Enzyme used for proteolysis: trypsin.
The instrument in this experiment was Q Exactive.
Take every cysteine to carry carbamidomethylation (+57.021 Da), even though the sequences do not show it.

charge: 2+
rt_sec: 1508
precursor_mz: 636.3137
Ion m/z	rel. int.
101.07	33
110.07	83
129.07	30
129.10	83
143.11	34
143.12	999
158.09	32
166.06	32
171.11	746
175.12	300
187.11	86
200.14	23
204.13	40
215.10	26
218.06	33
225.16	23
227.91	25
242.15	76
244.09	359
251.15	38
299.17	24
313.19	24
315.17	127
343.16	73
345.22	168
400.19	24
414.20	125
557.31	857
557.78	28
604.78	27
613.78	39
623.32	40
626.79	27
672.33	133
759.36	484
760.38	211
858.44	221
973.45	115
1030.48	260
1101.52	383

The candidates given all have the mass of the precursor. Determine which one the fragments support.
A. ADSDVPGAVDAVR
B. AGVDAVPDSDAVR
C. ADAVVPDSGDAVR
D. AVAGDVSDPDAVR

The answer is D. Matched b and y ions stand at 2 for A, 7 for B, 2 for C and 13 for D.

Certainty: near certain, 99%
Annotation: {"y1": 175.12, "y3": 345.22, "y5": 557.31, "y6": 672.33, "y7": 759.36, "y8": 858.44, "y9": 973.45, "y10": 1030.48, "y11": 1101.52, "b2": 171.11, "b3": 242.15, "b4": 299.17, "b5": 414.20, "y1-17": 158.09, "a2": 143.12, "AG-28 internal": 101.07, "AG internal": 129.07, "VS internal": 187.11, "DV internal": 215.10, "AGD internal": 244.09, "VAGD internal": 343.16}